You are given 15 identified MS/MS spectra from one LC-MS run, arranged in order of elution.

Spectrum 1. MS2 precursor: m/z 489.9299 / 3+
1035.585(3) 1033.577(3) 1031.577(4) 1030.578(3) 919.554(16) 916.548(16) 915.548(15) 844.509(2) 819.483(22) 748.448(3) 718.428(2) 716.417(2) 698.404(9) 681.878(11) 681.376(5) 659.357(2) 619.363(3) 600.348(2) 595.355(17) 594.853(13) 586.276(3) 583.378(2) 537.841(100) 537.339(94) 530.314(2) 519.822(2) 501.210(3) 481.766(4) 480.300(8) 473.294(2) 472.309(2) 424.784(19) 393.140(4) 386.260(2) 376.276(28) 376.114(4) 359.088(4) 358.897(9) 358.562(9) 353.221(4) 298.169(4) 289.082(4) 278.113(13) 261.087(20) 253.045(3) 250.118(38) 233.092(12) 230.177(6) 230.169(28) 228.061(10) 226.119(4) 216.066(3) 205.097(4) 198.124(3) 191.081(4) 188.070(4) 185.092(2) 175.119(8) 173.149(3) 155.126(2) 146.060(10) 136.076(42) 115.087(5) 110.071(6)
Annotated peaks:
- 175.119: y1
- 298.169: y4^2+
- 530.314: b3
- 659.357: b4
- 136.076: immonium Y
- 230.169: whole tag
What it could be: {"(+229.16)-TAQEVDTYRR": "90%"}
Chemical formula: C59[13C]4H103N18[15N]O21; Bond coverage: 4 of 9

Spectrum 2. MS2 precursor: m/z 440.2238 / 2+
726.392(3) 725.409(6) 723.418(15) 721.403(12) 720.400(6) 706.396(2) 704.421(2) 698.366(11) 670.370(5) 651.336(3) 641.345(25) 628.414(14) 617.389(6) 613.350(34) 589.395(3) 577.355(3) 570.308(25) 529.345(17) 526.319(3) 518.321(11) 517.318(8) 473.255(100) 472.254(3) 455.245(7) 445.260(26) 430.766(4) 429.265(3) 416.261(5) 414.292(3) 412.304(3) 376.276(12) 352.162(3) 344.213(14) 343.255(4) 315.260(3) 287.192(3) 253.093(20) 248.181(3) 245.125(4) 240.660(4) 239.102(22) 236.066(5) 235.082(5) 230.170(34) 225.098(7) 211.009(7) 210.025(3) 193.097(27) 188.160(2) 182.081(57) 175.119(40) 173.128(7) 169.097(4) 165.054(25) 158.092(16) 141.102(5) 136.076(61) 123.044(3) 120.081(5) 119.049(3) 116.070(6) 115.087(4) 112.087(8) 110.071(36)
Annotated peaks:
- 182.081: y1
- 239.102: y2
- 287.192: b1
- 344.213: b2
- 473.255: b3
- 570.308: b4
- 641.345: b5
- 698.366: b6
- 455.245: b3-H2O
- 445.260: a3
- 613.350: a5
- 670.370: a6
- 141.102: internal PA-CO
- 169.097: internal PA
- 136.076: immonium Y
- 230.170: whole tag
What it could be: {"(+229.16)-GGEPAGY": "98%"}
Chemical formula: C36[13C]4H59N8[15N]O13; Bond coverage: 6 of 6

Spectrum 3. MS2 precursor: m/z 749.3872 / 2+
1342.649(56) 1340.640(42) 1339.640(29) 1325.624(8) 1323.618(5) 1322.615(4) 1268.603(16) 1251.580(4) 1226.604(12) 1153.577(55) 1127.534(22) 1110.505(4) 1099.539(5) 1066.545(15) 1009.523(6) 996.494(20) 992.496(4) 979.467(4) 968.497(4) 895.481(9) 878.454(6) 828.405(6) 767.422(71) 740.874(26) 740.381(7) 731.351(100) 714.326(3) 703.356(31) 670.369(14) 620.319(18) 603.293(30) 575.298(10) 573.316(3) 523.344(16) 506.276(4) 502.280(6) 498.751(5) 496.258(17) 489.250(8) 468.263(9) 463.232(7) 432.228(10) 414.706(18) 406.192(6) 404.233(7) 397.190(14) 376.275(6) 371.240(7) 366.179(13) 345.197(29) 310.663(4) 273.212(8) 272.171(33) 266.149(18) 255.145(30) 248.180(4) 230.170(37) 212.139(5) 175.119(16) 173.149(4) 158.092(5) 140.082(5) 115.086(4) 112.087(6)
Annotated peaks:
- 175.119: y1
- 272.171: y2
- 371.240: y3
- 502.280: y4
- 573.316: y5
- 670.369: y6
- 767.422: y7
- 895.481: y8
- 1009.523: y9
- 1066.545: y10
- 1153.577: y11
- 345.197: b1
- 432.228: b2
- 489.250: b3
- 603.293: b4
- 731.351: b5
- 828.405: b6
- 996.494: b8
- 1127.534: b9
- 1226.604: b10
- 158.092: y1-NH3
- 255.145: y2-NH3
- 878.454: y8-NH3
- 992.496: y9-NH3
- 714.326: b5-NH3
- 979.467: b8-NH3
- 1110.505: b9-NH3
- 404.233: a2
- 575.298: a4
- 703.356: a5
- 968.497: a8
- 1099.539: a9
- 740.381: parent-H2O^2+
- 740.874: parent-NH3^2+
- 266.149: internal PPA
- 397.190: internal PPAM
- 496.258: internal PPAMV
- 112.087: immonium R-NH3
- 230.170: whole tag
What it could be: {"(+229.16)-DSGNQPPAMVPR": "99%"}
Chemical formula: C60[13C]4H105N18[15N]O20S; Bond coverage: 11 of 11

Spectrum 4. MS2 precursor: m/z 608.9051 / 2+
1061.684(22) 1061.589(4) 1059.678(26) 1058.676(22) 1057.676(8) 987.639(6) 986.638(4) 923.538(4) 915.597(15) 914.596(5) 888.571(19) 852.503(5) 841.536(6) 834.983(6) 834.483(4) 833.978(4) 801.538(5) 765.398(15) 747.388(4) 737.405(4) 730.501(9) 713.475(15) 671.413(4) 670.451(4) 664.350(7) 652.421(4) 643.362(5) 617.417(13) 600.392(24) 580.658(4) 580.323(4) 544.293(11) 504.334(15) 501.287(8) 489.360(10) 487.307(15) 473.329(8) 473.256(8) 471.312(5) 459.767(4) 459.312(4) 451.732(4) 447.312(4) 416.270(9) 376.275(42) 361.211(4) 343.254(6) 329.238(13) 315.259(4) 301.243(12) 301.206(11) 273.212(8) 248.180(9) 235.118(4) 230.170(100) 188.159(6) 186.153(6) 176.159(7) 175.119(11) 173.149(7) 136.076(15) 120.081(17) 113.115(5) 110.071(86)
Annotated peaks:
- 376.275: y1
- 504.334: y2
- 617.417: y3
- 730.501: y4
- 801.538: y5
- 888.571: y6
- 329.238: b1
- 416.270: b2
- 487.307: b3
- 600.392: b4
- 713.475: b5
- 841.536: b6
- 301.243: a1
- 459.312: a3
- 230.170: whole tag
What it could be: {"(+229.16)-VSALIQK(+229.16)": "99%"}
Chemical formula: C50[13C]8H103N11[15N]2O14; Bond coverage: 6 of 6

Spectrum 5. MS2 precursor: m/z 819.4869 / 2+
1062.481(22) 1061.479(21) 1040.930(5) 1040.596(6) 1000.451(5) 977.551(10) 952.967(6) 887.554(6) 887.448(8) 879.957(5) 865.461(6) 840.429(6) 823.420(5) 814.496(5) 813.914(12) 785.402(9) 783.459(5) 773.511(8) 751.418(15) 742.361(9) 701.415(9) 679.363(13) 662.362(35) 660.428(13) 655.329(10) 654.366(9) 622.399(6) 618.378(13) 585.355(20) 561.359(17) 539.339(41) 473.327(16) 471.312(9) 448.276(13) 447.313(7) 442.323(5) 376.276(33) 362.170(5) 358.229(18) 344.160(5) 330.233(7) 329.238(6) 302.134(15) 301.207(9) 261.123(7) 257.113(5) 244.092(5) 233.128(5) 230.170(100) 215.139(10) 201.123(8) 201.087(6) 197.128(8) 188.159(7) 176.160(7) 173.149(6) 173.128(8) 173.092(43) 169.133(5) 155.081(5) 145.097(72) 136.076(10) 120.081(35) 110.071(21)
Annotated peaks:
- 376.276: y1
- 539.339: y2
- 654.366: y3
- 751.418: y4
- 865.461: y5
- 301.207: b1
- 448.276: b2
- 561.359: b3
- 660.428: b4
- 773.511: b5
- 887.554: b6
- 120.081: immonium F
- 136.076: immonium Y
- 230.170: whole tag
What it could be: {"(+229.16)-AFIVLNPDYK(+229.16)": "99%"}
Chemical formula: C73[13C]8H126N14[15N]2O19; Bond coverage: 9 of 9
Apparently also in the isolation window: (+229.16)-YFDSFGDLSSASAIM(+15.99)GNAK(+229.16) (3+, m/z 819.08): y2 447.313, y4 618.378, b3 655.329, b4 742.361, b7 1061.479

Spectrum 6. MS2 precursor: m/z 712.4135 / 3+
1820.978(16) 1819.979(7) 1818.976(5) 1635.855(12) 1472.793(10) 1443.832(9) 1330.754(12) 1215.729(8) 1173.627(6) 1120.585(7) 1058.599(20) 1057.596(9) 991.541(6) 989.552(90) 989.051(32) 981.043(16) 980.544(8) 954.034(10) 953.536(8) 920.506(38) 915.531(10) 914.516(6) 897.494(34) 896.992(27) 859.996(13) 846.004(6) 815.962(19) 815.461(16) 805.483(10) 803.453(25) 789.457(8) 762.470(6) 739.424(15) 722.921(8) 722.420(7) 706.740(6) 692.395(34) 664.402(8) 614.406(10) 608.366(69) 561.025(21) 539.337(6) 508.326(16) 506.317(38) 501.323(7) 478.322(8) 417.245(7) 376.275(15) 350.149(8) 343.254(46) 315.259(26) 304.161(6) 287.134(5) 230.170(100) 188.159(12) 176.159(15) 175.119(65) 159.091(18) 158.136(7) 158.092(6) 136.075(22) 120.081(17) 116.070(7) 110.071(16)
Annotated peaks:
- 175.119: y1
- 304.161: y2
- 417.245: y3
- 508.326: y6^2+
- 1215.729: y8
- 608.366: y8^2+
- 1330.754: y9
- 1443.832: y10
- 722.420: y10^2+
- 815.461: y11^2+
- 896.992: y12^2+
- 343.254: b1
- 506.317: b2
- 692.395: b3
- 805.483: b4
- 920.506: b5
- 991.541: b6
- 1120.585: b7
- 739.424: b8^2+
- 803.453: b9^2+
- 859.996: b10^2+
- 158.092: y1-NH3
- 287.134: y2-NH3
- 315.259: a1
- 478.322: a2
- 664.402: a3
- 706.740: parent-NH3^3+
- 350.149: internal YW
- 136.075: immonium Y
- 159.091: immonium W
- 230.170: whole tag
- 722.921: y10^2+ isotope
- 815.962: y11^2+ isotope
- 897.494: y12^2+ isotope
What it could be: {"(+229.16)-LYWIDAEK(+229.16)QIIER": "99%"}
Chemical formula: C94[13C]8H161N21[15N]2O26; Bond coverage: 12 of 12

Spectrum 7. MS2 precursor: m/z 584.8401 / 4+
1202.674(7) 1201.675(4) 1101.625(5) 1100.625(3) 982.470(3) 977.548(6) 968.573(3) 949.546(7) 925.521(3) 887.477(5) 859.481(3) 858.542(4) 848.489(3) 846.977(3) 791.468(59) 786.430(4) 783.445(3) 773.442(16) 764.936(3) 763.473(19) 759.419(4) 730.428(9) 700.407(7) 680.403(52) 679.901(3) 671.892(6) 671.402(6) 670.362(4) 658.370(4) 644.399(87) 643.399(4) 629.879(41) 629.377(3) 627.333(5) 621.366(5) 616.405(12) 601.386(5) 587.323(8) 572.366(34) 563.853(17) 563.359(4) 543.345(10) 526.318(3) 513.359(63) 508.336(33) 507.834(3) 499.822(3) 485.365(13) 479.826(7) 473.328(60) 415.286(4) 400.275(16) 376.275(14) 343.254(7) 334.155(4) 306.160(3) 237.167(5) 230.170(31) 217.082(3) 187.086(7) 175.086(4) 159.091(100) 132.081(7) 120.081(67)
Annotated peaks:
- 376.275: y1
- 473.328: y2
- 237.167: y2^2+
- 601.386: y3
- 479.826: y4^2+
- 508.336: y5^2+
- 572.366: y6^2+
- 629.879: y7^2+
- 680.403: y8^2+
- 773.442: y9^2+
- 846.977: y10^2+
- 343.254: b1
- 400.275: b2
- 513.359: b3
- 644.399: b4
- 791.468: b5
- 977.548: b6
- 499.822: y5-NH3^2+
- 563.853: y6-NH3^2+
- 621.366: y7-NH3^2+
- 671.402: y8-H2O^2+
- 671.892: y8-NH3^2+
- 764.936: y9-NH3^2+
- 859.481: b11-H2O^2+
- 485.365: a3
- 616.405: a4
- 763.473: a5
- 949.546: a6
- 217.082: internal TD
- 306.160: internal FW-CO
- 334.155: internal FW
- 415.286: internal GK(+229.16)
- 543.345: internal QGK(+229.16)
- 658.370: internal DQGK(+229.16)
- 120.081: immonium F
- 159.091: immonium W
- 230.170: whole tag
What it could be: {"(+229.16)-LGLMFWTDQGK(+229.16)QPK(+229.16)": "99%"}
Chemical formula: C100[13C]12H177N22[15N]3O26S; Bond coverage: 13 of 13

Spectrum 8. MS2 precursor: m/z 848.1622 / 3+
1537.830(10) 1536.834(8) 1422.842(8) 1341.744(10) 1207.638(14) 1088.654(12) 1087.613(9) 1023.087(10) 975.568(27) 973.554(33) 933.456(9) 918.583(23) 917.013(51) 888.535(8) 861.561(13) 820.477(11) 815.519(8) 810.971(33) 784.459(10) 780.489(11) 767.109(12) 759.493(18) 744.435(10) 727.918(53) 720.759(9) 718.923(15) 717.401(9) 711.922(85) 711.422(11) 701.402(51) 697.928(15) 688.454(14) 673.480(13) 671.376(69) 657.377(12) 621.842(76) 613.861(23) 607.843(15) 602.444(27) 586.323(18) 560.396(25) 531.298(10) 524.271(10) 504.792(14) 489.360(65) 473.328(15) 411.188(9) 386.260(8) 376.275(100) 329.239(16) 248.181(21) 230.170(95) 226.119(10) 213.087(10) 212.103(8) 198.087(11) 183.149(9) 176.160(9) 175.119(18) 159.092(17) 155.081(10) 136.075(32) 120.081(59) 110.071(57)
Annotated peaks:
- 376.275: y1
- 489.360: y2
- 560.396: y3
- 688.454: y4
- 759.493: y5
- 888.535: y6
- 975.568: y7
- 1088.654: y8
- 504.792: b4^2+
- 586.323: b5^2+
- 621.842: b6^2+
- 1341.744: b7
- 671.376: b7^2+
- 727.918: b8^2+
- 784.459: b9^2+
- 136.075: immonium Y
- 230.170: whole tag
What it could be: {"(+229.16)-YK(+229.16)EEYAVLISEAQAIK(+229.16)": "99%"}
Chemical formula: C109[13C]12H195N22[15N]3O33; Bond coverage: 12 of 15

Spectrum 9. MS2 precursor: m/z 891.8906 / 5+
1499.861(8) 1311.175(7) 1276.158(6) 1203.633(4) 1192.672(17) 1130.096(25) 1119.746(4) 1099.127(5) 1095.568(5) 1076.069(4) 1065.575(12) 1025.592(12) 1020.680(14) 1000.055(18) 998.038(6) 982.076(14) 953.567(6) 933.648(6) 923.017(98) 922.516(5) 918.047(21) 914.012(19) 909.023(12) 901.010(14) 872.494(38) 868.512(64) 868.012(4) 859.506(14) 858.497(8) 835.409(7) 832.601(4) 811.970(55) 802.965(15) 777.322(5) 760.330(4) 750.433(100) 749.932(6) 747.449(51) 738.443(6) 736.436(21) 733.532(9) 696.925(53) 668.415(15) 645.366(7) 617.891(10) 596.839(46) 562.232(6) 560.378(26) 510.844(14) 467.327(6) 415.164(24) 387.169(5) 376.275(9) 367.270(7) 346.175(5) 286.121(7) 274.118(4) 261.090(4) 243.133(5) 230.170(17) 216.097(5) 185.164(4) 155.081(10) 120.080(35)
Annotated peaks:
- 376.275: y1
- 733.532: y2
- 367.270: y2^2+
- 832.601: y3
- 933.648: y4
- 467.327: y4^2+
- 1020.680: y5
- 510.844: y5^2+
- 1119.746: y6
- 560.378: y6^2+
- 617.891: y7^2+
- 668.415: y8^2+
- 696.925: y9^2+
- 747.449: y10^2+
- 811.970: y11^2+
- 868.512: y12^2+
- 918.047: y13^2+
- 953.567: y14^2+
- 982.076: y15^2+
- 1025.592: y16^2+
- 1099.127: y17^2+
- 835.409: b5
- 1192.672: b6
- 596.839: b6^2+
- 645.366: b7^2+
- 1499.861: b9
- 750.433: b9^2+
- 872.494: b11^2+
- 923.017: b12^2+
- 1000.055: b14^2+
- 1065.575: b15^2+
- 1130.096: b16^2+
- 1203.633: b17^2+
- 1311.175: b20^2+
- 738.443: y10-H2O^2+
- 802.965: y11-H2O^2+
- 859.506: y12-H2O^2+
- 914.012: b12-H2O^2+
- 155.081: internal PG
- 216.097: internal SGA
- 243.133: internal LE
- 261.090: internal ME
- 286.121: internal PGM
- 346.175: internal PFT
- 387.169: internal TPGM
- 415.164: internal PGME
- 562.232: internal PGMEF
- 120.080: immonium F
- 230.170: whole tag
What it could be: {"(+229.16)-GQYQEK(+229.16)PPLPFTPGMEFSGAVLETGTDVSTVK(+229.16)K(+229.16)": "99%"}
Chemical formula: C191[13C]16H328N42[15N]4O59S; Bond coverage: 25 of 32

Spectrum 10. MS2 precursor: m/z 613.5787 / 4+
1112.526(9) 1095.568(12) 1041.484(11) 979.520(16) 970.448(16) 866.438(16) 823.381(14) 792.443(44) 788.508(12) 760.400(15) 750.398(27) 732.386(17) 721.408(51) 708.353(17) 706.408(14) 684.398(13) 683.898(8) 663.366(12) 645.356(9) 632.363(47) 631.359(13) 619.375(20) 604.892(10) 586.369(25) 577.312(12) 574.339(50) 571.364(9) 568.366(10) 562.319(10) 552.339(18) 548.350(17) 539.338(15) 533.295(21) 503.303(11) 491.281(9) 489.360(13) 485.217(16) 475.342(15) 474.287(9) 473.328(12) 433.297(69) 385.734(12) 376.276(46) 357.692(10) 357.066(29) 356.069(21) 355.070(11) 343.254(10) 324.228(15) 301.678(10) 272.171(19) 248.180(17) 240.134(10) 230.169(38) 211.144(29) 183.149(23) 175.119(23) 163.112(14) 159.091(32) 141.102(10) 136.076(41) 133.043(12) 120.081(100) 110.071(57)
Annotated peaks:
- 376.276: y1
- 433.297: y2
- 619.375: y3
- 706.408: y4
- 866.438: y5
- 979.520: y6
- 503.303: b3
- 574.339: b4
- 721.408: b5
- 792.443: b6
- 301.678: y3-NH3^2+
- 485.217: internal PIC(+57.02)N
- 120.081: immonium F
- 133.043: immonium C(cam)
- 159.091: immonium W
- 230.169: whole tag
What it could be: {"(+229.16)-SVSAFAPIC(+57.02)NPVLC(+57.02)SWGK(+229.16)": "99%"}
Chemical formula: C105[13C]8H177N25[15N]2O29S2; Bond coverage: 10 of 17

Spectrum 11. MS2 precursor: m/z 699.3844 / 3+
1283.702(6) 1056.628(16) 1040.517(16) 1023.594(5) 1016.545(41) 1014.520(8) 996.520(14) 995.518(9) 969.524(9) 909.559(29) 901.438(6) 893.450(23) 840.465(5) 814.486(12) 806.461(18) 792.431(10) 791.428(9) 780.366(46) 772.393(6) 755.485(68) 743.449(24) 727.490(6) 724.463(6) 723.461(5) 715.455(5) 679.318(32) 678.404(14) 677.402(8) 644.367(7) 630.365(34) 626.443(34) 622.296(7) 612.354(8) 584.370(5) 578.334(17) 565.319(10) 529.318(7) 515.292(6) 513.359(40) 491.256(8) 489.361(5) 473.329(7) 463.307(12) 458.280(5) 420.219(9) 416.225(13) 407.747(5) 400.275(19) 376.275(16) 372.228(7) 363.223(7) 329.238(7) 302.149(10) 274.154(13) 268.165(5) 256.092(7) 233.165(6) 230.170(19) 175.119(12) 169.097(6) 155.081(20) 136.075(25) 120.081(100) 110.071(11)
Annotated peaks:
- 175.119: y1
- 420.219: y4
- 491.256: y5
- 622.296: y6
- 679.318: y7
- 780.366: y8
- 893.450: y9
- 1040.517: y10
- 329.238: b1
- 400.275: b2
- 513.359: b3
- 626.443: b4
- 755.485: b5
- 909.559: b7
- 1056.628: b8
- 727.490: a5
- 155.081: internal PG
- 302.149: internal PGF
- 120.081: immonium F
- 230.170: whole tag
What it could be: {"(+229.16)-VAIIEPGFFLTGMASSAR": "99%"}
Chemical formula: C93[13C]4H155N22[15N]O26S; Bond coverage: 14 of 17

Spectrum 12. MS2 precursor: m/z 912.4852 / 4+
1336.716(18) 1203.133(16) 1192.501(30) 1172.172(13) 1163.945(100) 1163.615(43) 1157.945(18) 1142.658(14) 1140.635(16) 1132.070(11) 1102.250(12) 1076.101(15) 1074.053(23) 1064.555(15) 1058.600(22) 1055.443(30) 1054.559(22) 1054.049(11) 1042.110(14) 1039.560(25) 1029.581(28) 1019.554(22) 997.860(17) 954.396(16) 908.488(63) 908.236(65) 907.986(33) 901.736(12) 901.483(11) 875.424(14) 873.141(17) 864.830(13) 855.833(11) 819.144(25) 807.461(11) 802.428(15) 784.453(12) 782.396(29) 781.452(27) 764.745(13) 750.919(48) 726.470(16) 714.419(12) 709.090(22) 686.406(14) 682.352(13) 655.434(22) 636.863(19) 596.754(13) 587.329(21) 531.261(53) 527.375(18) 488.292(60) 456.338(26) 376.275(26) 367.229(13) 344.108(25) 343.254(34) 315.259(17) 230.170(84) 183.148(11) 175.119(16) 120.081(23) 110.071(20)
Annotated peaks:
- 175.119: y1
- 954.396: y8
- 1055.443: y9
- 1192.501: y10
- 596.754: y10^2+
- 1074.053: y16^2+
- 1039.560: y23^3+
- 531.261: b3
- 587.329: b7^2+
- 636.863: b8^2+
- 750.919: b10^2+
- 807.461: b11^2+
- 781.452: b15^3+
- 819.144: b16^3+
- 864.830: b17^3+
- 907.986: parent-H2O^4+
- 908.236: parent-NH3^4+
- 110.071: immonium H
- 230.170: whole tag
- 908.488: parent-NH3^4+ isotope
What it could be: {"(+229.16)-GEDGVK(+229.16)EVLDILK(+229.16)EELHTC(+57.02)MALSGC(+57.02)R": "90%"}
Chemical formula: C147[13C]12H267N38[15N]3O49S3; Bond coverage: 10 of 25

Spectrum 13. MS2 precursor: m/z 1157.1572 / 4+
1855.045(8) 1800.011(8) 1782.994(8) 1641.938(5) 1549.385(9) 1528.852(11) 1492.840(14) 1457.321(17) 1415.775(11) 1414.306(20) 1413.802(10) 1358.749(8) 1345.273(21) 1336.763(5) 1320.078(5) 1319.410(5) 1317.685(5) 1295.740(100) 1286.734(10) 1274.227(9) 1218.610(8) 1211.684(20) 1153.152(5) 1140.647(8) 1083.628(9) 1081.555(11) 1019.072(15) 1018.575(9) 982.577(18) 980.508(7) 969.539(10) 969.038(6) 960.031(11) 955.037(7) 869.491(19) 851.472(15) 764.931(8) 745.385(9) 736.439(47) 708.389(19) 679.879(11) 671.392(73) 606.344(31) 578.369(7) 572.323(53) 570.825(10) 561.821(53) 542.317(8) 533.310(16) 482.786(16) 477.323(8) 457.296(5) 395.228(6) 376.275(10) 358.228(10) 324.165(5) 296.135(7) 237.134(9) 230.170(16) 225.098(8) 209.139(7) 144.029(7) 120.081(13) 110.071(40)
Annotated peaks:
- 376.275: y1
- 477.323: y2
- 578.369: y3
- 736.439: y5
- 851.472: y6
- 980.508: y7
- 1081.555: y8
- 1218.610: y9
- 1317.685: y10
- 1295.740: y22^2+
- 1345.273: y23^2+
- 1413.802: y24^2+
- 1457.321: y25^2+
- 1492.840: y26^2+
- 1549.385: y27^2+
- 1286.734: y35^3+
- 358.228: b1
- 457.296: b2
- 572.323: b3
- 671.392: b4
- 869.491: b6
- 982.577: b7
- 1083.628: b8
- 1140.647: b9
- 1211.684: b10
- 1358.749: b11
- 1415.775: b12
- 1528.852: b13
- 1641.938: b14
- 1800.011: b16
- 969.038: b17^2+
- 1018.575: b18^2+
- 1336.763: y23-NH3^2+
- 960.031: b17-H2O^2+
- 209.139: internal HV-CO
- 225.098: internal SH
- 237.134: internal HV
- 296.135: internal ASH
- 324.165: internal SHV
- 110.071: immonium H
- 120.081: immonium F
- 230.170: whole tag
- 969.539: b17^2+ isotope
- 1019.072: b18^2+ isotope
- 1414.306: y24^2+ isotope
What it could be: {"(+229.16)-QVDVPTLTGAFGILASHVPTLQVLRPGLVVVHTEDGTTTK(+229.16)": "99%"}
Chemical formula: C203[13C]8H348N52[15N]2O61; Bond coverage: 27 of 39

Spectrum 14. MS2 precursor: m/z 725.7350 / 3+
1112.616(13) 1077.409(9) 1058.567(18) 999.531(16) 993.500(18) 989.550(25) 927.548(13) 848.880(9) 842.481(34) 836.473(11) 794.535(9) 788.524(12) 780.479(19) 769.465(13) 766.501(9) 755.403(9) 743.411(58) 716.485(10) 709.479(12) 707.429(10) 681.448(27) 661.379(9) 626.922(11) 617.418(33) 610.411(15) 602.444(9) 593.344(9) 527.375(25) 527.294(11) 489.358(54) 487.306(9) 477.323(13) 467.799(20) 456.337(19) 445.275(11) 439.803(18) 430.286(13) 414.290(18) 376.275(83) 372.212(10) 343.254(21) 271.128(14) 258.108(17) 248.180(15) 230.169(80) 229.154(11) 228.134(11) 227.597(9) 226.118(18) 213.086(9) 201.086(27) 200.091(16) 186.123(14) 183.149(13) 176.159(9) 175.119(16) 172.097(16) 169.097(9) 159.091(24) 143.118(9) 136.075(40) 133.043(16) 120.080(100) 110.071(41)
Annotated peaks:
- 376.275: y1
- 489.358: y2
- 617.418: y3
- 780.479: y4
- 927.548: y5
- 343.254: b1
- 430.286: b2
- 743.411: b5
- 842.481: b6
- 989.550: b7
- 120.080: immonium F
- 133.043: immonium C(cam)
- 136.075: immonium Y
- 230.169: whole tag
What it could be: {"(+229.16)-LSPTDVFC(+57.02)VFYQLK(+229.16)": "99%"}
Chemical formula: C97[13C]8H161N19[15N]2O26S; Bond coverage: 10 of 13

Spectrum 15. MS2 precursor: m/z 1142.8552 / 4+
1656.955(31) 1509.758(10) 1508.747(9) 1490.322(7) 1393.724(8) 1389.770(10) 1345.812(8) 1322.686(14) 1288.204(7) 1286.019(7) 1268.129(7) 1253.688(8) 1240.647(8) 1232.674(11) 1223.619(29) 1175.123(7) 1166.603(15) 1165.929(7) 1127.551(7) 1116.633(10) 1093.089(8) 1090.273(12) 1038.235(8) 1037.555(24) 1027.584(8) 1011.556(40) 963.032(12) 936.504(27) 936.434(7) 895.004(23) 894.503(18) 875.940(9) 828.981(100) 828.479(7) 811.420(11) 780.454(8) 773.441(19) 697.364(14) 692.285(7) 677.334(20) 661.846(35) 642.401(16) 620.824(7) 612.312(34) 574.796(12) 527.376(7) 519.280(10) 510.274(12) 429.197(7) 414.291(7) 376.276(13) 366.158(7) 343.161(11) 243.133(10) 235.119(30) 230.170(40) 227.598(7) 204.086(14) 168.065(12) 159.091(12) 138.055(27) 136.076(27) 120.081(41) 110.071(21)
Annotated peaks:
- 376.276: y1
- 780.454: y10^2+
- 1656.955: y11
- 828.981: y11^2+
- 894.503: y12^2+
- 963.032: y13^2+
- 1011.556: y14^2+
- 1093.089: y15^2+
- 414.291: b2
- 527.376: b3
- 642.401: b4
- 773.441: b5
- 936.504: b6
- 1037.555: b7
- 1166.603: b8
- 1223.619: b9
- 1322.686: b10
- 1393.724: b11
- 1508.747: b12
- 235.119: internal PH
- 243.133: internal LE
- 343.161: internal GVAD
- 366.158: internal PHM
- 429.197: internal ADLE
- 110.071: immonium H
- 136.076: immonium Y
- 230.170: whole tag
- 895.004: y12^2+ isotope
- 1509.758: b12 isotope
What it could be: {"(+229.16)-AIIDMYTEGVADLEIMILYYPHMPPEEK(+229.16)EASLAK(+229.16)": "99%"}
Chemical formula: C200[13C]12H334N41[15N]3O60S3; Bond coverage: 18 of 33

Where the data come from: Taxon: Mus musculus. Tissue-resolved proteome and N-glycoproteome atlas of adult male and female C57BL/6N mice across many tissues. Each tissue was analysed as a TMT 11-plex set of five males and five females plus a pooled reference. Tissue lysis in RIPA, acetone precipitation, trypsin digestion, TMT11plex labelling, ZIC-HILIC glycopeptide enrichment; Vanquish Neo nanoLC, Orbitrap Exploris 240, DDA stepped HCD. Experimental condition: strain: C57BL/6N; sex: male and female mixed in TMT set. The enzyme used for digestion was trypsin. The measurements used Orbitrap Exploris 240 as the mass spectrometer and HCD for fragmentation.